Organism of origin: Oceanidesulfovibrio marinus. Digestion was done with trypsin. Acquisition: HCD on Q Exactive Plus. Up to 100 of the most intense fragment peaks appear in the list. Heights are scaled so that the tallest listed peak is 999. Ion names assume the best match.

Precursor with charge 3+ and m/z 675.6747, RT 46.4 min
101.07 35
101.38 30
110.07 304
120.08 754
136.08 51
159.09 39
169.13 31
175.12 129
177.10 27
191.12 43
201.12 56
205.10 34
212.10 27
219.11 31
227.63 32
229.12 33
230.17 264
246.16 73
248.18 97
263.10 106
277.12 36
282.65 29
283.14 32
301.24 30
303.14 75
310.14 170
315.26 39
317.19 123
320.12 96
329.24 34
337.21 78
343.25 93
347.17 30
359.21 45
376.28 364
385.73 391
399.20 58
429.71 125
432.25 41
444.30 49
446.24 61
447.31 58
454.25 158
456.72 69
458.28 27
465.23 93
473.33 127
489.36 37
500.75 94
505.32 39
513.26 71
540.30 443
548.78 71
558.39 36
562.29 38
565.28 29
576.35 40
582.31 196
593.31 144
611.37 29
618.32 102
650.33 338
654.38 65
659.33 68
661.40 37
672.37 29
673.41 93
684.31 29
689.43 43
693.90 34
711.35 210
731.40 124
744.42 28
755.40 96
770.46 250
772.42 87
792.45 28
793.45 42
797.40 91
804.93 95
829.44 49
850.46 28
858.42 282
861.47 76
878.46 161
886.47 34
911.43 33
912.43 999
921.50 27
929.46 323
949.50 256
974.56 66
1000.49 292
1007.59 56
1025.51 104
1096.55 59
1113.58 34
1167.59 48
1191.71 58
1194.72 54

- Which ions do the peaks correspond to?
  175.12,y1
246.16,y2
317.19,y3
454.25,y4
227.63,y4^2
582.31,y5
711.35,y6
858.42,y7
429.71,y7^2
929.46,y8
465.23,y8^2
1000.49,y9
500.75,y9^2
1113.58,y10
359.21,b1
446.24,b2
593.31,b3
650.33,b4
797.40,b5
912.43,b6
1025.51,b7
1096.55,b8
1167.59,b9
565.28,y5-NH3
283.14,y5-NH3^2
347.17,y6-H2O^2
456.72,y8-NH3^2
548.78,y10-NH3^2
177.10,internal-FG-CO
191.12,internal-AF-CO
201.12,internal-DI-CO
205.10,internal-FG
219.11,internal-AF
229.12,internal-DI
263.10,internal-FD
277.12,internal-FE
320.12,internal-GFD
101.07,immonium Q
110.07,immonium H
120.08,immonium F
230.17,tag ion

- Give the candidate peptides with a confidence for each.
  [TMT6plex]-ESFGFDIAAFEQHAAR
Confidence in the match: very strong, 99%

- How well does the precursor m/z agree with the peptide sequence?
  Theoretical m/z 675.6724; mass error +3.4 ppm.